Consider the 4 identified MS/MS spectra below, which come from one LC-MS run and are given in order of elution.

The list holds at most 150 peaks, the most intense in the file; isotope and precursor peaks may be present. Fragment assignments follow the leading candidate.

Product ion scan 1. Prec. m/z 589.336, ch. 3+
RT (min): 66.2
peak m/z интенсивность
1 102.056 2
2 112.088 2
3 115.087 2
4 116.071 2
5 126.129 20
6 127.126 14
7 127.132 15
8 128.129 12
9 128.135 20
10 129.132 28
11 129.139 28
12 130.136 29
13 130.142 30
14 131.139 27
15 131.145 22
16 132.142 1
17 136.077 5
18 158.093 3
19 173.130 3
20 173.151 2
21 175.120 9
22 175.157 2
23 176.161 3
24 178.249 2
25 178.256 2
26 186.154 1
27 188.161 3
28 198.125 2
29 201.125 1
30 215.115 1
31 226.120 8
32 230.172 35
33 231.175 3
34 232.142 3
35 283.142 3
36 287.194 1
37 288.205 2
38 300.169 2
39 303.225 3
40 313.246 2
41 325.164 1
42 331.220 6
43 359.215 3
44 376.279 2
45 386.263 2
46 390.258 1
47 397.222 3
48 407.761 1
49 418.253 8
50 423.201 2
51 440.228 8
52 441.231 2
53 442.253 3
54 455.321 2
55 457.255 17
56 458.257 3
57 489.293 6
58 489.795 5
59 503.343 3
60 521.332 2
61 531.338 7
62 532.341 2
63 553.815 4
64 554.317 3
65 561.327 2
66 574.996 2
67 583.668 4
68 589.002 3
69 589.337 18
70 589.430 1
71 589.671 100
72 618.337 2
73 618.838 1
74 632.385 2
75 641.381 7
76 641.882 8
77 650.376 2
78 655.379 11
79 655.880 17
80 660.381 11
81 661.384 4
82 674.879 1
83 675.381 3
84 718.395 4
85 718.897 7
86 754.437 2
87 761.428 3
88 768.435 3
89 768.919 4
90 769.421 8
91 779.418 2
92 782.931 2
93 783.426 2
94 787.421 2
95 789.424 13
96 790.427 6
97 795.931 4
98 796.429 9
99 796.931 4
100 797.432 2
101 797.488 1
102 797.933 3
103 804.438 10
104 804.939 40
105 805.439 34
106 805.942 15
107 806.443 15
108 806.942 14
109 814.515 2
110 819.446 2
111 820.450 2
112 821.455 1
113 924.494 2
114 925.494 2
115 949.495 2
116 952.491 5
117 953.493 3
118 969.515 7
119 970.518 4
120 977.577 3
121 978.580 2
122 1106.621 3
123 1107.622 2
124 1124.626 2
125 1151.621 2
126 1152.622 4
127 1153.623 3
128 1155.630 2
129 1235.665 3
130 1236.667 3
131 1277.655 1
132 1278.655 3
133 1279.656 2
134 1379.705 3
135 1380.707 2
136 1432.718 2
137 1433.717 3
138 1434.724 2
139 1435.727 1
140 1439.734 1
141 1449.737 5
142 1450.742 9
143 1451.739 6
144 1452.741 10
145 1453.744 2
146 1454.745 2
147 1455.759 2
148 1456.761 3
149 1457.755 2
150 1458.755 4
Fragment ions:
| m/z | ion |
|---|---|
| 175.12 | y1 |
| 232.14 | y2 |
| 457.26 | y4 |
| 814.52 | y5 |
| 407.76 | y5^2 |
| 977.58 | y6 |
| 489.29 | y6^2 |
| 1106.62 | y7 |
| 553.82 | y7^2 |
| 1235.67 | y8 |
| 618.34 | y8^2 |
| 674.88 | y9^2 |
| 718.40 | y10^2 |
| 331.22 | b1 |
| 418.25 | b2 |
| 531.34 | b3 |
| 660.38 | b4 |
| 789.42 | b5 |
| 952.49 | b6 |
| 655.38 | b7^2 |
| 158.09 | y1-NH3 |
| 215.12 | y2-NH3 |
| 440.23 | y4-NH3 |
| 797.49 | y5-NH3 |
| 303.23 | a1 |
| 390.26 | a2 |
| 503.34 | a3 |
| 632.39 | a4 |
| 761.43 | a5 |
| 924.49 | a6 |
| 589.34 | p^3 |
| 283.14 | int(PQG) |
| 650.38 | int(EYK(+229.16)) |
| 779.42 | int(EEYK(+229.16)) |
| 102.06 | immonium E |
| 112.09 | immonium R-NH3 |
| 136.08 | immonium Y |
| 230.17 | tag ion |
| 126.13 | reporter ion |
| 127.13 | reporter ion |
| 127.13 | reporter ion |
| 128.13 | reporter ion |
| 128.14 | reporter ion |
| 129.13 | reporter ion |
| 129.14 | reporter ion |
| 130.14 | reporter ion |
| 130.14 | reporter ion |
| 131.14 | reporter ion |
| 131.15 | reporter ion |
| 132.14 | reporter ion 13C |
| 231.18 | tag ion 13C |
| 441.23 | y4-NH3 13C |
| 458.26 | y4 13C |
| 489.80 | y6^2 13C |
| 532.34 | b3 13C |
| 554.32 | y7^2 13C |
| 618.84 | y8^2 13C |
| 661.38 | b4 13C |
| 790.43 | b5 13C |
| 925.49 | a6 13C |
| 953.49 | b6 13C |
| 978.58 | y6 13C |
| 1107.62 | y7 13C |
| 1236.67 | y8 13C |
Call: (+229.16)-TSLEEYK(+229.16)PQGR, probability 99%
Formula: C72[13C]8H130N18[15N]2O24
Theoretical neutral mass: 1764.9776 Da
Backbone bonds with an ion: 9 of 10
Source protein: DNA topoisomerase (ATP-hydrolyzing) (Dhaf_2677, B8FW91)
Measured neutral mass: 1764.986 Da

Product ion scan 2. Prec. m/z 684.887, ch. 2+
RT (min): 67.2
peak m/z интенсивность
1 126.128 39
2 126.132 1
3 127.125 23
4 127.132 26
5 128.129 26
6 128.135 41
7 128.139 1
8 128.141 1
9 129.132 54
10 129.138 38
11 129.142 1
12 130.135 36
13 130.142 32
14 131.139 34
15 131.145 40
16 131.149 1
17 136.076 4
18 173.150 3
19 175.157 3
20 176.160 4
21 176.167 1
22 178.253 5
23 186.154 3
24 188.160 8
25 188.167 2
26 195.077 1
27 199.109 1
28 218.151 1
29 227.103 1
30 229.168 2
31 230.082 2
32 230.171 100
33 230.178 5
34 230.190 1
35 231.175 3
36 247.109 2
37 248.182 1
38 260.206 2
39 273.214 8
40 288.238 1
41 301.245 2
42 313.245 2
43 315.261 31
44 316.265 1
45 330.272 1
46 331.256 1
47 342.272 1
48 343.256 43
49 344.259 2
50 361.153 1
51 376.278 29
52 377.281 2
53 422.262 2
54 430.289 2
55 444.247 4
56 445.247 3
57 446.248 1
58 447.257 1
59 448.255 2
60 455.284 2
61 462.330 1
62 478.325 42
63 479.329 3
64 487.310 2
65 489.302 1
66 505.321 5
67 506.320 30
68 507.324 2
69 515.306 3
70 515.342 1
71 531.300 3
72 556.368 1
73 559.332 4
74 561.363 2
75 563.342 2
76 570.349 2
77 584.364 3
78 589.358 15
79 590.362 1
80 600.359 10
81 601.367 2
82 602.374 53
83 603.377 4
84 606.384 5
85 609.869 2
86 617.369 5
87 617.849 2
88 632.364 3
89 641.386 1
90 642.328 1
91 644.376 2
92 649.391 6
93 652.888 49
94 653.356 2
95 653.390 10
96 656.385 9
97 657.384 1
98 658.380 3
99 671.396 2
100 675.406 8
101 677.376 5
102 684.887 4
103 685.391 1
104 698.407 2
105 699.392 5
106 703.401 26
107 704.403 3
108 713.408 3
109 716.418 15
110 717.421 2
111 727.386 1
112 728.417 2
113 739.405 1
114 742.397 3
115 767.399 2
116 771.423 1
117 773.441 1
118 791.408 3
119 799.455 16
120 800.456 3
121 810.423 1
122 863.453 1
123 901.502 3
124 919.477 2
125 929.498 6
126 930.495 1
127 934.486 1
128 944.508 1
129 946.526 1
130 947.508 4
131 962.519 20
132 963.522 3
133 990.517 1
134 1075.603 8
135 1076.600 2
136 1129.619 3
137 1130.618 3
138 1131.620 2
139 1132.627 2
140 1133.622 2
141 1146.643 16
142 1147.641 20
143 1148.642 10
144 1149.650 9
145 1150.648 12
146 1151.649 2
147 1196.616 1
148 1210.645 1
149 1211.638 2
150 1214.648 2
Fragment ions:
| m/z | ion |
|---|---|
| 376.28 | y1 |
| 505.32 | y2 |
| 602.37 | y3 |
| 716.42 | y4 |
| 863.45 | y5 |
| 343.26 | b1 |
| 506.32 | b2 |
| 653.36 | b3 |
| 767.40 | b4 |
| 487.31 | y2-H2O |
| 584.36 | y3-H2O |
| 698.41 | y4-H2O |
| 699.39 | y4-NH3 |
| 799.46 | y5-CH4SO |
| 962.52 | y6-CH4SO |
| 589.36 | b3-CH4SO |
| 703.40 | b4-CH4SO |
| 800.46 | b5-CH4SO |
| 929.50 | b6-CH4SO |
| 315.26 | a1 |
| 478.33 | a2 |
| 739.41 | a4 |
| 652.89 | p-CH4SO^2 |
| 684.89 | p^2 |
| 136.08 | immonium Y |
| 230.17 | tag ion |
| 126.13 | reporter ion |
| 126.13 | reporter ion |
| 127.13 | reporter ion |
| 127.13 | reporter ion |
| 128.13 | reporter ion |
| 128.14 | reporter ion |
| 128.14 | reporter ion |
| 128.14 | reporter ion |
| 129.13 | reporter ion |
| 129.14 | reporter ion |
| 129.14 | reporter ion |
| 130.14 | reporter ion |
| 130.14 | reporter ion |
| 131.14 | reporter ion |
| 131.15 | reporter ion |
| 131.15 | reporter ion |
| 231.18 | tag ion 13C |
| 316.27 | a1 13C |
| 344.26 | b1 13C |
| 377.28 | y1 13C |
| 479.33 | a2 13C |
| 507.32 | b2 13C |
| 590.36 | b3-CH4SO 13C |
| 603.38 | y3 13C |
| 653.39 | p-CH4SO^2 13C |
| 685.39 | p^2 13C |
| 704.40 | b4-CH4SO 13C |
| 717.42 | y4 13C |
| 930.50 | b6-CH4SO 13C |
| 963.52 | y6-CH4SO 13C |
Call: (+229.16)-LYM(+15.99)NPEK(+229.16), probability 99%
Formula: C56[13C]8H103N11[15N]2O17S
Theoretical neutral mass: 1367.7525 Da
Backbone bonds with an ion: 6 of 6
Source protein: L-seryl-tRNA(Sec) selenium transferase (selA, B8FUK2)
Measured neutral mass: 1367.759 Da

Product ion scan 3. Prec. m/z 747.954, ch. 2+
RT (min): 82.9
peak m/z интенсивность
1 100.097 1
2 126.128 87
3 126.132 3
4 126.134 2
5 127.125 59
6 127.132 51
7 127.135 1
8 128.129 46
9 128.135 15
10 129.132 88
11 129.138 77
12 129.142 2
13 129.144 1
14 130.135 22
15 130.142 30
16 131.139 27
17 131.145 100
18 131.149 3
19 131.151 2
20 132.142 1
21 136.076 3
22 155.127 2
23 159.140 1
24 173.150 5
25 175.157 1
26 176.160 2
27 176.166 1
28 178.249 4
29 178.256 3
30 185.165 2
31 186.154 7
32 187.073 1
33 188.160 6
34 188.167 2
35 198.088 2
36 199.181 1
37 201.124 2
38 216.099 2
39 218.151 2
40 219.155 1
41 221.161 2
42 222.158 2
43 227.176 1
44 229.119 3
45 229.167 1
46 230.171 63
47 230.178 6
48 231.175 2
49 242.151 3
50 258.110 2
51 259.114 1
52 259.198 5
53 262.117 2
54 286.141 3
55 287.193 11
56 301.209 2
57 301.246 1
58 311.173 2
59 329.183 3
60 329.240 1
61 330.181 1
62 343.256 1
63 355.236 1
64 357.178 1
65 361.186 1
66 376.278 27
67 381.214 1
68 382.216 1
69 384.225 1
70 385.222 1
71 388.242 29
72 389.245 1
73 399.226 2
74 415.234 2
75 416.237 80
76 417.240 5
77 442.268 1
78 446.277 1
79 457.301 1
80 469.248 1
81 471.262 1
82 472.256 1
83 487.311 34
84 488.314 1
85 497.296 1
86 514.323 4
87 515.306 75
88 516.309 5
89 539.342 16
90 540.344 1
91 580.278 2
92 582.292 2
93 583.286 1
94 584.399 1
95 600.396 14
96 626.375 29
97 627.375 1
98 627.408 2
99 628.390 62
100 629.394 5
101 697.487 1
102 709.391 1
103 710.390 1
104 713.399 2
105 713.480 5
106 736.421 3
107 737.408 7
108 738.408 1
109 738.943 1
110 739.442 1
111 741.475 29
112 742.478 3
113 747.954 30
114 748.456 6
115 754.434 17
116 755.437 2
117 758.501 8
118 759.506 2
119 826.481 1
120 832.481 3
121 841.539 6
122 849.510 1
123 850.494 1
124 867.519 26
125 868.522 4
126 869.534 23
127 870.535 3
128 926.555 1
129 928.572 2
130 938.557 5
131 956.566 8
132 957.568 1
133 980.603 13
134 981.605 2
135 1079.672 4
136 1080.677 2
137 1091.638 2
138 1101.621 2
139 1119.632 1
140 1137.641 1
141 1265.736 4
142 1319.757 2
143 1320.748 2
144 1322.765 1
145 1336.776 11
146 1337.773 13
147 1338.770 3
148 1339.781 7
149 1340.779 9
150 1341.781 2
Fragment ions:
| m/z | ion |
|---|---|
| 376.28 | y1 |
| 539.34 | y2 |
| 626.38 | y3 |
| 754.43 | y4 |
| 867.52 | y5 |
| 980.60 | y6 |
| 1079.67 | y7 |
| 287.19 | b1 |
| 416.24 | b2 |
| 515.31 | b3 |
| 628.39 | b4 |
| 741.48 | b5 |
| 869.53 | b6 |
| 956.57 | b7 |
| 1119.63 | b8 |
| 736.42 | y4-H2O |
| 737.41 | y4-NH3 |
| 849.51 | y5-H2O |
| 850.49 | y5-NH3 |
| 497.30 | b3-H2O |
| 938.56 | b7-H2O |
| 1101.62 | b8-H2O |
| 259.20 | a1 |
| 388.24 | a2 |
| 487.31 | a3 |
| 600.40 | a4 |
| 713.48 | a5 |
| 841.54 | a6 |
| 928.57 | a7 |
| 1091.64 | a8 |
| 738.94 | p-H2O^2 |
| 739.44 | p-NH3^2 |
| 747.95 | p^2 |
| 198.09 | int(QS-H2O) |
| 199.18 | int(IL-CO) |
| 201.12 | int(EV-CO) |
| 216.10 | int(QS) |
| 227.18 | int(IL) |
| 229.12 | int(EV) |
| 242.15 | int(LQ) |
| 311.17 | int(LQS-H2O) |
| 329.18 | int(LQS) |
| 355.24 | int(ILQ) |
| 442.27 | int(ILQS) |
| 136.08 | immonium Y |
| 230.17 | tag ion |
| 126.13 | reporter ion |
| 126.13 | reporter ion |
| 126.13 | reporter ion |
| 127.13 | reporter ion |
| 127.13 | reporter ion |
| 127.14 | reporter ion |
| 128.13 | reporter ion |
| 128.14 | reporter ion |
| 129.13 | reporter ion |
| 129.14 | reporter ion |
| 129.14 | reporter ion |
| 129.14 | reporter ion |
| 130.14 | reporter ion |
| 130.14 | reporter ion |
| 131.14 | reporter ion |
| 131.15 | reporter ion |
| 131.15 | reporter ion |
| 131.15 | reporter ion |
| 231.18 | tag ion 13C |
| 389.25 | a2 13C |
| 417.24 | b2 13C |
| 488.31 | a3 13C |
| 516.31 | b3 13C |
| 540.34 | y2 13C |
| 627.38 | y3 13C |
| 629.39 | b4 13C |
| 738.41 | y4-NH3 13C |
| 742.48 | b5 13C |
| 748.46 | p^2 13C |
| 755.44 | y4 13C |
| 868.52 | y5 13C |
| 870.54 | b6 13C |
| 957.57 | b7 13C |
| 981.61 | y6 13C |
| 1080.68 | y7 13C |
Call: (+229.16)-GEVILQSYK(+229.16), probability 99%
Formula: C63[13C]8H117N13[15N]2O19
Theoretical neutral mass: 1493.8859 Da
Backbone bonds with an ion: 8 of 8
Source protein: Nitrilase/cyanide hydratase and apolipoprotein N-acyltransferase (Dhaf_0304, B8G0V2)
Measured neutral mass: 1493.893 Da

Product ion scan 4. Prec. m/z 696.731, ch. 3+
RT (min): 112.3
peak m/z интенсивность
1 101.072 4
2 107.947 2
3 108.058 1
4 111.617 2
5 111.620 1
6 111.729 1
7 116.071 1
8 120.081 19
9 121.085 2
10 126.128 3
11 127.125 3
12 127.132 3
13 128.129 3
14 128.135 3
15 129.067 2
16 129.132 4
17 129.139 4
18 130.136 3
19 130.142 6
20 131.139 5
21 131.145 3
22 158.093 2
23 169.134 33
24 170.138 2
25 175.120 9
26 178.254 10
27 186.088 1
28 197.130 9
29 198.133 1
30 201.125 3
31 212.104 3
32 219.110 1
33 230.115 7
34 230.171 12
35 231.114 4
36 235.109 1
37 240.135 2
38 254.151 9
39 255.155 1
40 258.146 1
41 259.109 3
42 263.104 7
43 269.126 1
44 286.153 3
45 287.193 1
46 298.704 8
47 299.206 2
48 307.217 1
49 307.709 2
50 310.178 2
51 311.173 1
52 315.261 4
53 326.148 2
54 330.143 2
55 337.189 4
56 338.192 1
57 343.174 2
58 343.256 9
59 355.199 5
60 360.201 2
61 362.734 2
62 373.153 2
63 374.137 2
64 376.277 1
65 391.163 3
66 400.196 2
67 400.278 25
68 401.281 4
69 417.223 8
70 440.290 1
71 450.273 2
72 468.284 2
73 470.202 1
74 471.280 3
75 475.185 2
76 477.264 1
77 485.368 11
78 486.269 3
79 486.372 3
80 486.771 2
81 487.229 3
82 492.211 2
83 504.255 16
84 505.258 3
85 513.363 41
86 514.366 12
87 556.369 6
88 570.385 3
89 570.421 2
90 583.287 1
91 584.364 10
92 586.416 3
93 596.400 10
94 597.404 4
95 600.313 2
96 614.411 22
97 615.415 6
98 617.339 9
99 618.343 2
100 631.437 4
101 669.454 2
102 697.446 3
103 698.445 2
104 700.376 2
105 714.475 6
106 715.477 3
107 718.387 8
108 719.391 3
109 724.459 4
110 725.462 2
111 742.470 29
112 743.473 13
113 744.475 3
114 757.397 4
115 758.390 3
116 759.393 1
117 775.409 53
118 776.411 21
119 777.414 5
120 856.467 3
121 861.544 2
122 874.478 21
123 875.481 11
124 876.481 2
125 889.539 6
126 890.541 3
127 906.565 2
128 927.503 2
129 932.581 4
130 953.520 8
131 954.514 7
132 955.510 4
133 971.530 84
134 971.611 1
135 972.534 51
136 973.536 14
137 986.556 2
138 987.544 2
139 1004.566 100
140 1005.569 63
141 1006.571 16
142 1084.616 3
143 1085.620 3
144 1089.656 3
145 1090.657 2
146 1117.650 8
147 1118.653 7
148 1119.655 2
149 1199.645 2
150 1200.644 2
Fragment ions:
| m/z | ion |
|---|---|
| 175.12 | y1 |
| 360.20 | y3 |
| 417.22 | y4 |
| 504.26 | y5 |
| 617.34 | y6 |
| 718.39 | y7 |
| 775.41 | y8 |
| 874.48 | y9 |
| 971.53 | y10 |
| 486.27 | y10^2 |
| 1084.62 | y11 |
| 1199.65 | y12 |
| 343.26 | b1 |
| 400.28 | b2 |
| 513.36 | b3 |
| 614.41 | b4 |
| 742.47 | b5 |
| 889.54 | b6 |
| 1004.57 | b7 |
| 1117.65 | b8 |
| 158.09 | y1-NH3 |
| 286.15 | y2-NH3 |
| 343.17 | y3-NH3 |
| 400.20 | y4-NH3 |
| 487.23 | y5-NH3 |
| 600.31 | y6-NH3 |
| 700.38 | y7-H2O |
| 757.40 | y8-H2O |
| 758.39 | y8-NH3 |
| 856.47 | y9-H2O |
| 953.52 | y10-H2O |
| 477.26 | y10-H2O^2 |
| 596.40 | b4-H2O |
| 724.46 | b5-H2O |
| 986.56 | b7-H2O |
| 987.54 | b7-NH3 |
| 315.26 | a1 |
| 485.37 | a3 |
| 586.42 | a4 |
| 714.48 | a5 |
| 861.54 | a6 |
| 1089.66 | a8 |
| 169.13 | int(PV-CO) |
| 186.09 | int(GQ) |
| 197.13 | int(PV) |
| 201.13 | int(LS) |
| 212.10 | int(TQ-H2O) |
| 230.12 | int(TQ) |
| 235.11 | int(FD-CO) |
| 240.14 | int(VGT-H2O) |
| 254.15 | int(PVG) |
| 258.15 | int(VGT) |
| 263.10 | int(FD) |
| 330.14 | int(SGGQ) |
| 355.20 | int(PVGT) |
| 391.16 | int(QFD) |
| 468.28 | int(PVGTL) |
| 492.21 | int(TQFD) |
| 101.07 | immonium Q |
| 120.08 | immonium F |
| 230.17 | tag ion |
| 126.13 | reporter ion |
| 127.13 | reporter ion |
| 127.13 | reporter ion |
| 128.13 | reporter ion |
| 128.14 | reporter ion |
| 129.13 | reporter ion |
| 129.14 | reporter ion |
| 130.14 | reporter ion |
| 130.14 | reporter ion |
| 131.14 | reporter ion |
| 131.15 | reporter ion |
| 121.09 | immonium F 13C |
| 170.14 | int(PV-CO) 13C |
| 198.13 | int(PV) 13C |
| 255.16 | int(PVG) 13C |
| 401.28 | b2 13C |
| 486.37 | a3 13C |
| 486.77 | y10^2 13C |
| 505.26 | y5 13C |
| 514.37 | b3 13C |
| 597.40 | b4-H2O 13C |
| 615.42 | b4 13C |
| 618.34 | y6 13C |
| 715.48 | a5 13C |
| 719.39 | y7 13C |
| 725.46 | b5-H2O 13C |
| 743.47 | b5 13C |
| 744.48 | b5 13C2 |
| 759.39 | y8-NH3 13C |
| 776.41 | y8 13C |
| 777.41 | y8 13C2 |
| 875.48 | y9 13C |
| 876.48 | y9 13C2 |
| 890.54 | b6 13C |
| 972.53 | y10 13C |
| 973.54 | y10 13C2 |
| 1005.57 | b7 13C |
| 1006.57 | b7 13C2 |
| 1085.62 | y11 13C |
| 1090.66 | a8 13C |
| 1118.65 | b8 13C |
| 1119.66 | b8 13C2 |
Call: (+229.16)-LGITQFDIPVGTLSGGQR, probability 99%
Formula: C90[13C]4H155N24[15N]O28
Theoretical neutral mass: 2087.1578 Da
Backbone bonds with an ion: 16 of 17
Source protein: ABC transporter related (Dhaf_3220, B8G1I7)
Measured neutral mass: 2087.171 Da

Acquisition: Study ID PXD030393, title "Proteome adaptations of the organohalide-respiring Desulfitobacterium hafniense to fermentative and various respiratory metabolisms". Material from Desulfitobacterium hafniense DCB-2 was analysed. Cell pellets sonicated, SDS-solubilised, FASP digestion with Lys-C/trypsin, TMT10plex labelling, pooled, OFF-Gel fractionation into 12 fractions; nano RP C18 LC on Orbitrap Fusion Lumos, top-speed DDA with HCD. Sample details: strain: DCB-2; material: cells; extract: OFF-Gel peptide fraction; fraction: 07. The protein sample was treated with trypsin for digestion. These are HCD spectra acquired on Orbitrap Fusion Lumos.